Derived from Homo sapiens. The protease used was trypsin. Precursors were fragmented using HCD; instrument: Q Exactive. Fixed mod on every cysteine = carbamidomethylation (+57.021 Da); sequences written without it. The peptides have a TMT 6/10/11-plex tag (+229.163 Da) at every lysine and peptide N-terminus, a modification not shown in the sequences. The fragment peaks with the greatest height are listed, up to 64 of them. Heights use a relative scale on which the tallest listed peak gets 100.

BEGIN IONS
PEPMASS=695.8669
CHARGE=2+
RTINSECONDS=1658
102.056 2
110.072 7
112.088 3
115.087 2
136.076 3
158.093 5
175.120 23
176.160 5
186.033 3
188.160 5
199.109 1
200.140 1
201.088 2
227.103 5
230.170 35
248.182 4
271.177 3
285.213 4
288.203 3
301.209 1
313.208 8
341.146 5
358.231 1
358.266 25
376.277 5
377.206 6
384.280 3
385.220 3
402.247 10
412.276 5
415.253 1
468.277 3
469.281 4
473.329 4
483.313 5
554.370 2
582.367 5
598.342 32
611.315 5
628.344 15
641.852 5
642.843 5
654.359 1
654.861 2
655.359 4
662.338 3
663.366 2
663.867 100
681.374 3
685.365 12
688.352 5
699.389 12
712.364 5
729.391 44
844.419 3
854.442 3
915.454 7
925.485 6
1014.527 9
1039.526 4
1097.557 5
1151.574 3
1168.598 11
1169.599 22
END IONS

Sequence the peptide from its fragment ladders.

Precursor (2+) at m/z 695.8669: neutral mass 1389.719 Da.

Take water plus a proton (19.018) as the start and read the y series from the C-terminus:
y1 175.120: +156.102 = R
y2 288.203: +113.083 = L/I
y3 402.247: +114.044 = N
y5 628.344: +226.097 = maybe E + P; order not shown
y6 729.391: +101.047 = T
y7 844.419: +115.028 = D
y8 915.454: +71.035 = A
y9 1014.527: +99.073 = V
Final y -> MH+: 376.20 = M(+15.99) with the terminal +229.16

Take a proton (1.007) as the start and read the b series from the N-terminus:
b1 377.206: +376.199 = M(+15.99) with the terminal +229.16
b 662.338: +285.132 = maybe E + R, or V + W; order not shown

So far the sequence reads M[Oxidation]VADT[226.097 Da]NLR, with masses in place of the unread parts. Read L as L or I.

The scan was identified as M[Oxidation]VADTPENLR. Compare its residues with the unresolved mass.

PE weighs 226.095, for the gap of 226.097.
Calculated mass 1389.713 Da; observed 1389.719 Da.

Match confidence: 99%
Ions assigned: [(175.120, "y1"), (288.203, "y2"), (402.247, "y3"), (628.344, "y5"), (729.391, "y6"), (844.419, "y7"), (915.454, "y8"), (1014.527, "y9"), (377.206, "b1"), (662.338, "b4"), (158.093, "y1-NH3"), (271.177, "y2-NH3"), (385.220, "y3-NH3"), (611.315, "y5-NH3"), (712.364, "y6-NH3"), (412.276, "b2-CH4SO"), (483.313, "b3-CH4SO"), (598.342, "b4-CH4SO"), (699.389, "b5-CH4SO"), (925.485, "b7-CH4SO"), (1039.526, "b8-CH4SO"), (663.867, "precursor-CH4SO(2+)"), (341.146, "int. PEN"), (102.056, "immonium E"), (112.088, "immonium R-NH3"), (230.170, "whole tag")]